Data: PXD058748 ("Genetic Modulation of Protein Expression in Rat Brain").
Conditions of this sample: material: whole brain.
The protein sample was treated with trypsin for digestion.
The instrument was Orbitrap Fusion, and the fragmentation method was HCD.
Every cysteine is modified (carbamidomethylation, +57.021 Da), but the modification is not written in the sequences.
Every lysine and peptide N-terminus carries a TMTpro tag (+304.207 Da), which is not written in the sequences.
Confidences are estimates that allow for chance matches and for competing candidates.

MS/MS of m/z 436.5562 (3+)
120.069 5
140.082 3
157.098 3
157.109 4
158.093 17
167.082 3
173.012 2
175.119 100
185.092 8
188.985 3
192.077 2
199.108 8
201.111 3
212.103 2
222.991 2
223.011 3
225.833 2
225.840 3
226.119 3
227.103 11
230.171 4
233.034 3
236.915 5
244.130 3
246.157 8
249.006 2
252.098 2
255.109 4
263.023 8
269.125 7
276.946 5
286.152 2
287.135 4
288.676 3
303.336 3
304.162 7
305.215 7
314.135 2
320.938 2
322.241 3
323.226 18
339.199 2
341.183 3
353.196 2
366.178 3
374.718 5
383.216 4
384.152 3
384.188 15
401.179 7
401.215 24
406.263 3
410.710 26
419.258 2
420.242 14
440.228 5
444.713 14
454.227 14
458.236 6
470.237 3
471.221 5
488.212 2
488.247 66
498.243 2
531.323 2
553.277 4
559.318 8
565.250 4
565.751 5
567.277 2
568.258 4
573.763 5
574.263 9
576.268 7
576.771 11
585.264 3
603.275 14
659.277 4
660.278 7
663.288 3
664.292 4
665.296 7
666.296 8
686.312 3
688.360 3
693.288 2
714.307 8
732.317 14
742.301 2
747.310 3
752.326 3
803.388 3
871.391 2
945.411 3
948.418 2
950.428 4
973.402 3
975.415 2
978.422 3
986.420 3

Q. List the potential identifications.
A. DREDSPER (prob. 99%)

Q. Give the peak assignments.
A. {"y1": 175.119, "y4": 488.247, "b4 2+": 410.710, "y3": 401.215, "y1-NH3": 158.093, "y3-NH3": 384.188, "y5": 603.275, "b1": 420.242, "y6": 732.317, "b5 2+": 454.227, "y7 2+": 444.713, "int. PE": 227.103, "b2-NH3": 559.318, "int. SP": 185.092, "int. PE-CO": 199.108, "y6-H2O": 714.307, "int. RED": 401.179, "cleaved tag": 305.215, "y2": 304.162, "y4-NH3": 471.221, "y2-NH3": 287.135, "y1-H2O": 157.109, "int. SP-CO": 157.098, "y4-H2O": 470.237, "b2 2+": 288.676, "b4-NH3": 803.388, "y5-H2O": 585.264, "b3-NH3": 688.360, "int. SP-H2O": 167.082, "y3 2+": 201.111, "y7-NH3": 871.391, "int. REDS": 488.212, "int. SPE": 314.135, "b3 2+": 353.196, "b7 2+": 567.277, "y2-H2O": 286.152}

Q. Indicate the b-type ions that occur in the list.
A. b1, b2, b3, b4, b5 and b7.

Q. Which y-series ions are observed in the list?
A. y1, y2, y3, y4, y5, y6 and y7.

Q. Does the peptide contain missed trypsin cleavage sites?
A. 1, namely after R2.